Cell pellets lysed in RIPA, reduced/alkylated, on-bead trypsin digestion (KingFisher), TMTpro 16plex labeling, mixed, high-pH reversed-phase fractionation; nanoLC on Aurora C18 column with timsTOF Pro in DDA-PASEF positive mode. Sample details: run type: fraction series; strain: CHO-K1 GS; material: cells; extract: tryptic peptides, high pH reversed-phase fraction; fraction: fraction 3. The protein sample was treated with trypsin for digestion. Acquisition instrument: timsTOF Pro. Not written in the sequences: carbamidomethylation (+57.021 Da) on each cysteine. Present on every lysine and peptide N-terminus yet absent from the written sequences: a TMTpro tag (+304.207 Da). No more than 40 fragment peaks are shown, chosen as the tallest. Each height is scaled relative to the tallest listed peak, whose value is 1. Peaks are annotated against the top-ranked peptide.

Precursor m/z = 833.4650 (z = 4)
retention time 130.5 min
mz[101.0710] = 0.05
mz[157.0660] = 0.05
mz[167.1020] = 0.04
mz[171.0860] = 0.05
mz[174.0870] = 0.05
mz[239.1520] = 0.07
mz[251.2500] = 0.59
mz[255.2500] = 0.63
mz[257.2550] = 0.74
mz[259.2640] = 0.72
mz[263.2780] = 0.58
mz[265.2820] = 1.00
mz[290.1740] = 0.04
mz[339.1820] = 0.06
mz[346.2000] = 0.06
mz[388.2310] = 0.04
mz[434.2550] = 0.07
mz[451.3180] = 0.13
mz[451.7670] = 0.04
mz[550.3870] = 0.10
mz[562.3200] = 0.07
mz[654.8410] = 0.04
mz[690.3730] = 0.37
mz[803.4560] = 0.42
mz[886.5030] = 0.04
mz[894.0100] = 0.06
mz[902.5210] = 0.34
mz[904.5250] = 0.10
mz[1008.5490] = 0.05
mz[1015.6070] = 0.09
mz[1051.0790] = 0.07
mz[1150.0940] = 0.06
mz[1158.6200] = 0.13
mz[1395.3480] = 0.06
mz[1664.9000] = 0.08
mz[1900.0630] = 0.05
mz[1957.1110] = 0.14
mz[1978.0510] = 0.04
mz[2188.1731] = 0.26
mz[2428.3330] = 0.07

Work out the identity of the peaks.
451.32 y1 +K, 550.39 y2 +V, 1900.06 y11, 1957.11 y12 +G, 1051.08 y14^2+ +SG, 2188.17 y15 +S, 1158.62 y16^2+ +Q, 434.26 b1 +E, 562.32 b2 +Q, 690.37 b3 +Q, 803.46 b4 +I, 902.52 b5 +V, 1015.61 b6 +I, 1150.09 y16-NH3^2+, 101.07 imm Q

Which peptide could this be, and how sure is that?
EQQIVIQSSGGLSKDDIENMVK (high)